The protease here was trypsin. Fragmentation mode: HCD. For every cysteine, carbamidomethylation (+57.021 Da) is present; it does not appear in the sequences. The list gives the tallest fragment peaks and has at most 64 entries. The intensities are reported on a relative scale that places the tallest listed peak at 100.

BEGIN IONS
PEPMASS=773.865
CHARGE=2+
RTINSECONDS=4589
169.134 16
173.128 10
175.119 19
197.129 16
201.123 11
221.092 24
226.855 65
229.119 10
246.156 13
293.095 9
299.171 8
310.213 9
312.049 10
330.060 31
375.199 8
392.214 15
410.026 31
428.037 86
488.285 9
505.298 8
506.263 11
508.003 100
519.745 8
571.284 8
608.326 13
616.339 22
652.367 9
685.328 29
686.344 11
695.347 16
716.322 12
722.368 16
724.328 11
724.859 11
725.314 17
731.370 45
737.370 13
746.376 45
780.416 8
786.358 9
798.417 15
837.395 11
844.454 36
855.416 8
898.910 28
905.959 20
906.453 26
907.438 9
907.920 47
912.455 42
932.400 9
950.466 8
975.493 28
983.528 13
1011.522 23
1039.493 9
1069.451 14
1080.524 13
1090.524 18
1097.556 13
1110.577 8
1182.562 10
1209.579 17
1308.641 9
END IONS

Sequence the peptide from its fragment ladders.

The precursor has m/z 773.865 and charge 2+, which gives a neutral mass of 1545.715 Da.

y ladder (C-terminus first), start = water + proton (19.018):
y1 175.119: +156.101 = R
y2 246.156: +71.037 = A
y3 375.199: +129.043 = E
y4 488.285: +113.086 = L/I
y5 616.339: +128.054 = Q
y6 731.370: +115.031 = D
y7 844.454: +113.084 = L/I
y8 975.493: +131.039 = M
y9 1090.524: +115.031 = D
Difference between MH+ and the last y ion: 456.20 = a gap, not read here

What the steps support is <456.20>DMLDQLEAR; they leave the rest open. Read L as L or I.

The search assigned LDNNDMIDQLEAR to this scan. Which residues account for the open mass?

456.20 = LDNN (calculated 456.197)
Calculated mass 1545.709 Da; observed 1545.715 Da.

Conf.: near certain
Annotated peaks:
y1 175.119
y2 246.156
y3 375.199
y4 488.285
y5 616.339
y6 731.370
y7 844.454
y8 975.493
y9 1090.524
b2 229.119
a2 201.123